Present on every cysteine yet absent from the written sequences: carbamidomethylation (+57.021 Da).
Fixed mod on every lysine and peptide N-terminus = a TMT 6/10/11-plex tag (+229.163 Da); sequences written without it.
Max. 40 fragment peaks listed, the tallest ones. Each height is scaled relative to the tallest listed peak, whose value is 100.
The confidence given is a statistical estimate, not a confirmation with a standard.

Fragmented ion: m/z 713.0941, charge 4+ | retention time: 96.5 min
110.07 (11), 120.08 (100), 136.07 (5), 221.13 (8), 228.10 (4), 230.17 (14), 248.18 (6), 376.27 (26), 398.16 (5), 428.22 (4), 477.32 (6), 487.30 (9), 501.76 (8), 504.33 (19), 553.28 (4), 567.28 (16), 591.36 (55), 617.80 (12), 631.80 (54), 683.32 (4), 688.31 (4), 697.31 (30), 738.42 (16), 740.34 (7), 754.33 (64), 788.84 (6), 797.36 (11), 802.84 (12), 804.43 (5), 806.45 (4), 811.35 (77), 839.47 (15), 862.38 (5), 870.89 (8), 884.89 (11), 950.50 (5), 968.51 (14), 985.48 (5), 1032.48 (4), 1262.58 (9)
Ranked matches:
  NRPEEFMEMNNFIETFSQK 99%
Modified residues: only the fixed ones
Molecular formula: C120[13C]8H195N29[15N]2O38S2
Backbone bonds with an ion: 14 of 18
Ion assignments:
110.07 11 none
120.08 100 immonium F
136.07 5 none
221.13 8 none
228.10 4 none
230.17 14 tag ion
248.18 6 none
376.27 26 y1
398.16 5 none
428.22 4 b5^2+
477.32 6 none
487.30 9 y2-NH3
501.76 8 b6^2+
504.33 19 y2
553.28 4 none
567.28 16 b7^2+
591.36 55 y3
617.80 12 none
631.80 54 b8^2+
683.32 4 none
688.31 4 b9-H2O^2+
697.31 30 b9^2+
738.42 16 y4
740.34 7 none
754.33 64 b10^2+
788.84 6 none
797.36 11 none
802.84 12 b11-NH3^2+
804.43 5 none
806.45 4 none
811.35 77 b11^2+
839.47 15 y5
862.38 5 none
870.89 8 none
884.89 11 b12^2+
950.50 5 y6-H2O
968.51 14 y6
985.48 5 b6-NH3
1032.48 4 none
1262.58 9 b8

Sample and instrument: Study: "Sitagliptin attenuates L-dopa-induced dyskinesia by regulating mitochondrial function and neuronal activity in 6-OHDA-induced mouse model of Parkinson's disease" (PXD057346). Sample from Mus musculus. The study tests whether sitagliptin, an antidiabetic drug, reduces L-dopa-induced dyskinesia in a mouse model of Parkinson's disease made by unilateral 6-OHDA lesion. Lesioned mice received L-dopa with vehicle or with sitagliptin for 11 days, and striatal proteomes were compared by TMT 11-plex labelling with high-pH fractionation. Conditions of this sample: run type: fraction series; material: striatum; mixed conditions: vehicle + L-dopa and sitagliptin + L-dopa; fraction: fraction 07. For digestion, trypsin was used. Instrument: Orbitrap Exploris 240, HCD.